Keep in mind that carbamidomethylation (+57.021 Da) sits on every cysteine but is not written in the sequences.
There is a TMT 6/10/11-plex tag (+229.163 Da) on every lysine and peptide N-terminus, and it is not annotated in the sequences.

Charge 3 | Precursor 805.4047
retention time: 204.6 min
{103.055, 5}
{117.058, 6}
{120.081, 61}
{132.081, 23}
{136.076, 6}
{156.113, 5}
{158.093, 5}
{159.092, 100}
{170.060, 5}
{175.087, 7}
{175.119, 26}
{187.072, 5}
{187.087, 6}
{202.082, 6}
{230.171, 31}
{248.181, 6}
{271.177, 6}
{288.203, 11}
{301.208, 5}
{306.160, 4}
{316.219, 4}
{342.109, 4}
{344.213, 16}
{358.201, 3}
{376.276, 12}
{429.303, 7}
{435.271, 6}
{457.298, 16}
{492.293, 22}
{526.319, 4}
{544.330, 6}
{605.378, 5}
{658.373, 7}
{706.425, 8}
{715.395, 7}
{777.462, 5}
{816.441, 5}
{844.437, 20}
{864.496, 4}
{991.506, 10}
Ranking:
1. NLSNGEFWGDSNSATIGFLR (99%)
Mods: only the fixed ones
Chemical formula: C104[13C]4H161N28[15N]O34
Calculated mass: 2413.1865 Da
Precursor error: +2.4 ppm
Cleavages seen: 15 of 19
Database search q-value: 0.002
Cleavage: one end was not made by the enzyme
Residues whose order the peaks leave open: W8-N12
Identified fragments: 159.092 -> Imm-W; 120.081 -> Imm-F; 230.171 -> cleaved tag; 175.119 -> y1; 492.293 -> y4; 844.437 -> b6; 344.213 -> b1; 457.298 -> b2; 288.203 -> y2; 991.506 -> b7; 706.425 -> y6; 429.303 -> a2; 658.373 -> b4; 715.395 -> b5; 435.271 -> y3; 544.330 -> b3; 271.177 -> y2-NH3; 202.082 -> int SN; 605.378 -> y5; 816.441 -> a6; 158.093 -> y1-NH3; 187.072 -> int GE; 777.462 -> y7; 864.496 -> y8; 316.219 -> a1; 526.319 -> b3-H2O

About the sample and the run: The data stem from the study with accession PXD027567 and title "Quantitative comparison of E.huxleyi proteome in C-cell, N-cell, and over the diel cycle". Sampled organism(s): Emiliania huxleyi. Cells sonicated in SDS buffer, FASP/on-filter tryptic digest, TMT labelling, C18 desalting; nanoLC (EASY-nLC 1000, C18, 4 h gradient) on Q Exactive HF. The digest was prepared with trypsin. Instrument used: Q Exactive HF. Fragmentation used: HCD.